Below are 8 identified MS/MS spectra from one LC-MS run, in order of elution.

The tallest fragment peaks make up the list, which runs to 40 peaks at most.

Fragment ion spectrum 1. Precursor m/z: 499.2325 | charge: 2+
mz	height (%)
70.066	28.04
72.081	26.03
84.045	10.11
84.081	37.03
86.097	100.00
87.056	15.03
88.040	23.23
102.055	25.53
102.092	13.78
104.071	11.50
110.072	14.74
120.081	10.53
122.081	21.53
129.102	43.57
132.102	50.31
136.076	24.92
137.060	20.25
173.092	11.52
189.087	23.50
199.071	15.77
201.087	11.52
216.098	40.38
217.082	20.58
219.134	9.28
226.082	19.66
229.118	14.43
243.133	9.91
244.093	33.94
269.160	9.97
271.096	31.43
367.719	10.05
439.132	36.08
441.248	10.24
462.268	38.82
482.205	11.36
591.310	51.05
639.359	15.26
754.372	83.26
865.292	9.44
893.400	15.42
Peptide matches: {"NEYESRSL": "99%"}
Chemical formula: C41H64N12O17; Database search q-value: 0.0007; Order not fixed by the main ion series: N1-E2, S5-R6
Assignments:
* 84.045 = Imm-E-H2O
* 86.097 = Imm-L/I
* 87.056 = a1
* 102.055 = Imm-E
* 132.102 = y1
* 136.076 = Imm-Y
* 189.087 = int. ES-CO
* 199.071 = int. ES-H2O
* 216.098 = a2
* 217.082 = int. ES
* 219.134 = y2
* 226.082 = b2-H2O
* 244.093 = b2
* 462.268 = y4
* 591.310 = y5
* 754.372 = y6

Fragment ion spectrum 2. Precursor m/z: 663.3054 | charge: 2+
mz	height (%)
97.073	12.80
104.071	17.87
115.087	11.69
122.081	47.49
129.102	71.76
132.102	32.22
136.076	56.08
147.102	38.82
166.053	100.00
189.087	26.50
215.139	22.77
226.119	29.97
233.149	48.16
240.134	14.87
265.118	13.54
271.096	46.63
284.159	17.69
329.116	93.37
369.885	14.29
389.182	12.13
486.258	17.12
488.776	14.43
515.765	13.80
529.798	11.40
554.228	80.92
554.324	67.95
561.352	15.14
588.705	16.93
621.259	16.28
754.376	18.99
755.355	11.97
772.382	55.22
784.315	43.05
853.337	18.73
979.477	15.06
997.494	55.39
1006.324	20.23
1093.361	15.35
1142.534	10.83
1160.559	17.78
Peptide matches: {"KELDQGTPQYM(ox)": "90%"}
Chemical formula: C56H88N14O21S; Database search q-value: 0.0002; Order not fixed by the main ion series: K1-D4, Q5-T7, P8-Q9
Assignments:
* 136.076 = Imm-Y
* 166.053 = y1
* 226.119 = int. PQ
* 240.134 = b2-H2O
* 265.118 = y2-CH4SO
* 329.116 = y2
* 389.182 = int. PQY
* 486.258 = b4
* 554.228 = y4
* 754.376 = b7-H2O
* 755.355 = b7-NH3
* 772.382 = b7
* 979.477 = b9-H2O
* 997.494 = b9
* 1160.559 = b10

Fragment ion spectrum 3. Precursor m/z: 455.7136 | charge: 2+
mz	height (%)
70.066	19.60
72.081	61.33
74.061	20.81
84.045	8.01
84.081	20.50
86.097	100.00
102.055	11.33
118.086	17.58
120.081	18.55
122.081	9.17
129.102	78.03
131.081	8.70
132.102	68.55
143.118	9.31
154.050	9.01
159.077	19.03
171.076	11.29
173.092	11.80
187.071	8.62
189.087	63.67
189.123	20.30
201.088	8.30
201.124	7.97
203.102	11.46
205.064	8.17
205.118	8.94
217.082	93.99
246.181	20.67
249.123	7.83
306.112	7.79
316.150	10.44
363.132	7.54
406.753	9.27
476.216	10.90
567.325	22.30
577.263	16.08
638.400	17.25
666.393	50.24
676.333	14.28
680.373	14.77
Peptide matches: {"SEVTGM(ox)GTL": "90%"}
Chemical formula: C36H63N9O16S; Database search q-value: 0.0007; Order not fixed by the main ion series: S1-E2, T4-T8
Assignments:
* 72.081 = Imm-V
* 74.061 = Imm-T
* 84.045 = Imm-E-H2O
* 86.097 = Imm-L/I
* 102.055 = Imm-E
* 131.081 = int. TG-CO
* 132.102 = y1
* 159.077 = int. TG
* 189.087 = a2
* 201.124 = int. VT
* 205.064 = int. GM(ox)
* 217.082 = b2
* 306.112 = int. TGM(ox)
* 316.150 = b3
* 363.132 = int. TGM(ox)G
* 476.216 = y5-H2O
* 577.263 = y6-H2O
* 676.333 = y7-H2O

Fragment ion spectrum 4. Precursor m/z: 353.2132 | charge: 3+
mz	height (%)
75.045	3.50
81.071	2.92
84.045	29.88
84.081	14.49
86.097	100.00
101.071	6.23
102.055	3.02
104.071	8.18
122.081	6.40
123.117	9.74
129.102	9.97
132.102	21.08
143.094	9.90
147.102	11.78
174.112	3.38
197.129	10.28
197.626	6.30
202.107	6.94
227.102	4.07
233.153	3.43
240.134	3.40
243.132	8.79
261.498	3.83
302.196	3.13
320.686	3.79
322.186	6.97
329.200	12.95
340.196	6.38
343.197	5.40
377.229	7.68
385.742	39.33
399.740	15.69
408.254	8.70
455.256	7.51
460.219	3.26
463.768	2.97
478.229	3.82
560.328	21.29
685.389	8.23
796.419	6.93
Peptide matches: {"KEKEGILQL": "90%"}
Chemical formula: C47H84N12O15; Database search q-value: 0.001; Order not fixed by the main ion series: K1-I6
Assignments:
* 84.045 = Imm-E-H2O
* 84.081 = Imm-K-NH3
* 86.097 = Imm-L/I
* 101.071 = Imm-Q
* 102.055 = Imm-E
* 132.102 = y1
* 240.134 = b2-H2O
* 243.132 = y2-NH3
* 343.197 = b6²⁺
* 399.740 = b7²⁺
* 455.256 = b8-NH3²⁺
* 463.768 = b8²⁺
* 685.389 = b6

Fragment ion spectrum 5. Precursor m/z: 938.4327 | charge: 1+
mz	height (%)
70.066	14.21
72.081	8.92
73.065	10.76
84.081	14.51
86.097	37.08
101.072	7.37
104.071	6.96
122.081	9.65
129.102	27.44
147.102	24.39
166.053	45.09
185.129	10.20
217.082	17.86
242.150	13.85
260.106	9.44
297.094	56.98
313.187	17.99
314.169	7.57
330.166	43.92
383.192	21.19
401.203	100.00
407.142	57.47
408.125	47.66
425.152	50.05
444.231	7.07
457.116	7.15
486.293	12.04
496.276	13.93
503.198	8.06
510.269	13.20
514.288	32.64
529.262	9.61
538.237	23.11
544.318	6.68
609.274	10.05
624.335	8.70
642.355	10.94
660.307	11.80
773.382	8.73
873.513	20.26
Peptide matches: {"SEIAIQMM(ox)": "99%"}
Chemical formula: C38H67N9O14S2; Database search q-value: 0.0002; Order not fixed by the main ion series: S1-E2
Assignments:
* 86.097 = Imm-L/I
* 101.072 = Imm-Q
* 166.053 = y1
* 185.129 = int. IA
* 217.082 = b2
* 242.150 = int. IQ
* 260.106 = int. QM
* 297.094 = y2
* 313.187 = int. AIQ
* 314.169 = int. EIA
* 330.166 = b3
* 383.192 = b4-H2O
* 401.203 = b4
* 407.142 = y3-H2O
* 425.152 = y3
* 444.231 = int. AIQM
* 486.293 = a5
* 496.276 = b5-H2O
* 514.288 = b5
* 538.237 = y4
* 609.274 = y5
* 624.335 = b6-H2O
* 773.382 = b7

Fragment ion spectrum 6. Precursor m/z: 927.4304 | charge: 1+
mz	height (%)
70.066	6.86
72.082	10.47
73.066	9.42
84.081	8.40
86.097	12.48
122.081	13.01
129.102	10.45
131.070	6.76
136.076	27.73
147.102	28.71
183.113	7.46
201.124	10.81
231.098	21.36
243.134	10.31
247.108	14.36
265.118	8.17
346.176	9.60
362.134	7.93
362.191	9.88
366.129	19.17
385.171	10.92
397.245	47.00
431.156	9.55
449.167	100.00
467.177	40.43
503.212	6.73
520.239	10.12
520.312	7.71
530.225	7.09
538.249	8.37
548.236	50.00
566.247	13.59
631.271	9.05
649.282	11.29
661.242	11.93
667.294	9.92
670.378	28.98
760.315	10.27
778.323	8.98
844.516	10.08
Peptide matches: {"SDYTVTEI": "98%"}
Chemical formula: C40H62N8O17; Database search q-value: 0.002; Order not fixed by the main ion series: S1-Y3, E7-I8
Assignments:
* 72.082 = Imm-V
* 86.097 = Imm-L/I
* 136.076 = Imm-Y
* 183.113 = int. TV-H2O
* 201.124 = int. TV
* 231.098 = int. TE
* 243.134 = y2-H2O
* 247.108 = int. YT-H2O
* 265.118 = int. YT
* 362.191 = y3
* 366.129 = b3
* 449.167 = b4-H2O
* 467.177 = b4
* 538.249 = a5
* 548.236 = b5-H2O
* 566.247 = b5
* 649.282 = b6-H2O
* 667.294 = b6
* 778.323 = b7-H2O

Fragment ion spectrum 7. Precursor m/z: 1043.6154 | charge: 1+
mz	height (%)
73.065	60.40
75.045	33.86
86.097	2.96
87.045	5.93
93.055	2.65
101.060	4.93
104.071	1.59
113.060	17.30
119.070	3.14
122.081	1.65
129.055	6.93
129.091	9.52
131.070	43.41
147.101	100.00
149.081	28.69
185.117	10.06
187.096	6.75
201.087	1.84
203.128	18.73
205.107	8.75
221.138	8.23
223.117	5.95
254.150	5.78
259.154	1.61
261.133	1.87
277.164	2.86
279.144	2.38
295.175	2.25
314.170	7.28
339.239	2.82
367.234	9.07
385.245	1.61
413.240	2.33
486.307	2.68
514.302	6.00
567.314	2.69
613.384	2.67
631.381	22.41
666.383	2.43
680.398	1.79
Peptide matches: {"AELVPGVLFV": "90%"}
Chemical formula: C51H82N10O13; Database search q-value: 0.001; Order not fixed by the main ion series: A1-E2, P5-G6, L8-V10
Assignments:
* 86.097 = Imm-L/I
* 201.087 = b2
* 314.170 = b3
* 385.245 = a4
* 413.240 = b4
* 567.314 = b6
* 631.381 = y6
* 666.383 = b7

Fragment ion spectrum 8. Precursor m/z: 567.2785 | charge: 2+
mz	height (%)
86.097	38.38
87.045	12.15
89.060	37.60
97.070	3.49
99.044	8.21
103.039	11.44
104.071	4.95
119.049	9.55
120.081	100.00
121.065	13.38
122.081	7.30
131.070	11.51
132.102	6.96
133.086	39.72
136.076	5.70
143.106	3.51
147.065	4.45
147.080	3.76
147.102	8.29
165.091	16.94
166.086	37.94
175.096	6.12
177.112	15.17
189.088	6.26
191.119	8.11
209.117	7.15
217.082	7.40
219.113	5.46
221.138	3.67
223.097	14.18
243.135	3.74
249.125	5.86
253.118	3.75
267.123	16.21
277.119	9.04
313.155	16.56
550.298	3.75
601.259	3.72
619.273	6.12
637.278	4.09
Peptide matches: {"SEYGSIIAFF": "90%"}
Chemical formula: C55H76N10O16; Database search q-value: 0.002; Order not fixed by the main ion series: S1-E2, Y3-I6, I7-A8
Assignments:
* 86.097 = Imm-L/I
* 120.081 = Imm-F
* 136.076 = Imm-Y
* 166.086 = y1
* 189.088 = a2
* 191.119 = int. AF-CO
* 217.082 = b2
* 219.113 = int. AF
* 313.155 = y2
* 619.273 = b6-H2O
* 637.278 = b6

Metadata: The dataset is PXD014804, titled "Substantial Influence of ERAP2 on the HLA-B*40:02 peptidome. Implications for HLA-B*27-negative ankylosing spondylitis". The sample derives from Homo sapiens. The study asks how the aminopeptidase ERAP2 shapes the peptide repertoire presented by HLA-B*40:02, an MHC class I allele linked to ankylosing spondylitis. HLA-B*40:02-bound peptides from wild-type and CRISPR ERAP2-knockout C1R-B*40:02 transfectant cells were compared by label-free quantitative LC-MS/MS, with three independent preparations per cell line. Protease: none. Spectra were acquired by HCD fragmentation; the instrument was Q Exactive.